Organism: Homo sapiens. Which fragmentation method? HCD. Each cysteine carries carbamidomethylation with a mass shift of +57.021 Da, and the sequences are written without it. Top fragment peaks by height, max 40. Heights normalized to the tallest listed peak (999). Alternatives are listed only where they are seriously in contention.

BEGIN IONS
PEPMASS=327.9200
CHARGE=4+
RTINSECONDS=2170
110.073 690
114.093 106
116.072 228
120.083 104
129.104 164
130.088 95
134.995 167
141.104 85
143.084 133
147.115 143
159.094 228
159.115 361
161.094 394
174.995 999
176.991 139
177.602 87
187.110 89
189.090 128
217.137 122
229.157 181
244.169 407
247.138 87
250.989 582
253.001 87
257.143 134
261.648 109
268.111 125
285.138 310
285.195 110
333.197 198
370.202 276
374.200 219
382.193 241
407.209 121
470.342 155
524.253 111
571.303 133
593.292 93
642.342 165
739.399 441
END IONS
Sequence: TSPFHPATHWK [0.99]
PTMs: none
Theoretical neutral mass: 1307.6411 Da
Protein: Protein arginine N-methyltransferase 6 (PRMT6, Q96LA8)
Location: 309-319
Assigned peaks:
ion	m/z
imm H	110.073
imm F	120.083
y1-H2O	129.104
y1-NH3	130.088
y1	147.115
imm W	159.094
a2	161.094
b2	189.090
y6^3	247.138
y2	333.197
y6^2	370.202
y9^3	374.200
internal PFH	382.193
internal HPAT	407.209
y4	571.303
internal PATHW	593.292
y5	642.342
y6	739.399